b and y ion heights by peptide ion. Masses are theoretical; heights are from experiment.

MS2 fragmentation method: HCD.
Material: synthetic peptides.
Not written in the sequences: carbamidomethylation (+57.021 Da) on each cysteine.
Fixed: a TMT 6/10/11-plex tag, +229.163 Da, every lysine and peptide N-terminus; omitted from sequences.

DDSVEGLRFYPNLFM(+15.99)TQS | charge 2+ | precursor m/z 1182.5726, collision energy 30
460.224 , 999 "b2"
1130.051 , 699 "b17^2"
941.980 , 599 "b14^2"
1015.498 , 500 "b15^2"
345.197 , 400 "b1"
775.367 , 400 "b5"
1066.022 , 400 "b16^2"
868.446 , 300 "b13^2"
953.440 , 300 "y8"
1411.706 , 300 "b10"
646.325 , 200 "b4"
234.108 , 100 "y2"
335.156 , 100 "y3"
482.192 , 100 "y4"
547.256 , 100 "b3"
811.904 , 100 "b12^2"
945.473 , 100 "b7"
1589.778 , 100 "y13"
1904.921 , 100 "y16"

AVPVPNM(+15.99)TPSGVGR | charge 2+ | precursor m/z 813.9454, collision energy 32
400.276 , 999 "b2"
301.207 , 669 "b1"
596.397 , 280 "b4"
1227.615 , 210 "y12"
572.315 , 160 "y6"
1031.494 , 90 "y10"
516.251 , 70 "y10^2"
497.328 , 50 "b3"
175.119 , 40 "y1"
388.230 , 30 "y4"
673.363 , 30 "y7"
1326.683 , 30 "y13"
232.140 , 20 "y2"
614.311 , 20 "y12^2"
663.845 , 20 "y13^2"
807.493 , 20 "b6"
1055.576 , 10 "b8"

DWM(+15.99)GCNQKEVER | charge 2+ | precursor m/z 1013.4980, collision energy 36
345.197 , 999 "b1"
175.119 , 589 "y1"
531.276 , 326 "b2"
1348.684 , 305 "y9"
403.230 , 242 "y3"
841.403 , 221 "y11^2"
532.273 , 137 "y4"
1131.632 , 126 "y7"
646.335 , 105 "y8^2"
674.846 , 95 "y9^2"
304.162 , 84 "y2"
889.530 , 84 "y5"
1017.589 , 84 "y6"
1291.663 , 84 "y8"
748.363 , 63 "y10^2"
926.442 , 63 "b11^2"
566.320 , 53 "y7^2"

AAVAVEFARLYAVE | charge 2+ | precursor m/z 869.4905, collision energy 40
372.244 , 999 "b2"
301.207 , 739 "b1"
542.350 , 619 "b4"
770.461 , 619 "b6"
471.313 , 539 "b3"
641.418 , 420 "b5"
572.837 , 240 "b9^2"
968.520 , 200 "y8"
1267.668 , 200 "y11"
746.430 , 150 "b12^2"
710.911 , 130 "b11^2"
917.529 , 120 "b7"
247.129 , 100 "y2"
1437.774 , 100 "y13"
1097.563 , 90 "y9"
1196.631 , 90 "y10"
988.567 , 80 "b8"
1366.737 , 80 "y12"
148.060 , 60 "y1"
821.452 , 60 "y7"
629.379 , 50 "b10^2"
750.414 , 50 "y6"
795.964 , 40 "b13^2"
634.338 , 20 "y11^2"

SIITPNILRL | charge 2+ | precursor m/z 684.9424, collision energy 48
317.202 , 999 "b1"
430.286 , 949 "b2"
644.418 , 879 "b4"
543.370 , 829 "b3"
855.514 , 380 "b6"
288.203 , 220 "y2"
628.414 , 220 "y5"
401.287 , 170 "y3"
725.467 , 150 "y6"
826.515 , 140 "y7"
939.599 , 130 "y8"
514.371 , 80 "y4"
132.102 , 50 "y1"
1052.683 , 50 "y9"
968.598 , 30 "b7"
619.395 , 20 "b9^2"

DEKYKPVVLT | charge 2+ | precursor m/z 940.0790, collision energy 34
774.474 , 999 "b7^2"
676.413 , 859 "b5^2"
824.008 , 779 "b8^2"
880.550 , 430 "b9^2"
345.197 , 350 "b1"
724.939 , 200 "b6^2"
767.984 , 180 "y9^2"
831.498 , 160 "b3"
994.561 , 120 "b4"
474.240 , 90 "b2"
703.463 , 70 "y8^2"
885.597 , 70 "y6"
528.339 , 40 "y5"
1351.819 , 40 "b5"
1048.660 , 30 "y7"
233.150 , 20 "y2"
1405.918 , 20 "y8"
120.066 , 10 "y1"

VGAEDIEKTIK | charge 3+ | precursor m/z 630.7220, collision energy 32
595.400 , 999 "y6^2"
701.367 , 559 "b5"
781.464 , 490 "y10^2"
474.336 , 280 "y4^2"
376.276 , 210 "y1"
329.239 , 190 "b1"
650.879 , 160 "b8^2"
590.407 , 110 "y3"
757.945 , 110 "b10^2"
652.913 , 100 "y7^2"
538.858 , 90 "y5^2"
943.493 , 90 "b7"
489.360 , 80 "y2"
586.340 , 80 "b4"
717.434 , 60 "y8^2"
457.297 , 50 "b3"
752.953 , 50 "y9^2"
386.260 , 40 "b2"
814.451 , 40 "b6"
947.665 , 30 "y4"
1076.708 , 20 "y5"

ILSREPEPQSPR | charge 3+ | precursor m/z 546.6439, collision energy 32
584.315 , 999 "y5"
527.808 , 819 "b7^2"
414.761 , 529 "b5^2"
810.410 , 390 "y7"
350.239 , 350 "b4^2"
683.880 , 280 "b10^2"
640.364 , 230 "b9^2"
292.661 , 190 "y5^2"
175.119 , 150 "y1"
343.254 , 140 "b1"
648.339 , 140 "y11^2"
456.338 , 130 "b2"
272.172 , 110 "y2"
405.709 , 80 "y7^2"
543.370 , 80 "b3"
939.453 , 70 "y8"
359.204 , 60 "y3"
576.335 , 50 "b8^2"
487.262 , 40 "y4"
591.797 , 40 "y10^2"
713.358 , 40 "y6"
463.287 , 20 "b6^2"
1054.609 , 10 "b7"

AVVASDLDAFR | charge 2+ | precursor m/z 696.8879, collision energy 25
393.224 , 999 "y3"
621.336 , 799 "y5"
772.440 , 749 "b6"
1000.551 , 609 "b8"
301.207 , 270 "b1"
400.276 , 260 "b2"
175.119 , 240 "y1"
993.500 , 240 "y9"
499.344 , 210 "b3"
570.381 , 140 "b4"
894.432 , 130 "y8"
1092.568 , 130 "y10"
823.394 , 100 "y7"
1071.588 , 90 "b9"
736.362 , 70 "y6"
657.413 , 50 "b5"

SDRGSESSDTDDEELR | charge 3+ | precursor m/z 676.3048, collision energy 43
288.203 , 999 "y2"
741.313 , 969 "b12^2"
575.762 , 899 "b9^2"
175.119 , 829 "y1"
546.288 , 619 "y4"
683.800 , 519 "b11^2"
661.315 , 470 "y5"
877.390 , 360 "y7"
432.229 , 320 "b2"
805.834 , 260 "b13^2"
431.217 , 220 "b6^2"
776.342 , 170 "y6"
294.669 , 140 "b3^2"
870.356 , 120 "b14^2"
992.417 , 110 "y8"
1166.481 , 110 "y10"
474.733 , 90 "b7^2"
626.286 , 90 "b10^2"
1079.449 , 90 "y9"
518.249 , 80 "b8^2"
323.180 , 70 "b4^2"
798.343 , 70 "y14^2"
317.202 , 50 "b1"
366.696 , 50 "b5^2"
926.898 , 50 "b15^2"
1150.517 , 30 "b9"
1295.523 , 20 "y11"
1439.577 , 20 "y13"
588.330 , 10 "b3"

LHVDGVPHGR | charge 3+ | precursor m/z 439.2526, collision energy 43
343.254 , 999 "b1"
480.313 , 929 "b2"
466.252 , 639 "y4"
240.660 , 310 "b2^2"
369.199 , 300 "y3"
347.708 , 260 "b4^2"
175.119 , 250 "y1"
232.140 , 230 "y2"
185.103 , 180 "y3^2"
622.342 , 160 "y6"
694.409 , 130 "b4"
233.630 , 110 "y4^2"
376.219 , 110 "b5^2"
751.430 , 80 "b5"
737.369 , 70 "y7"
579.382 , 40 "b3"
290.194 , 20 "b3^2"
565.320 , 20 "y5"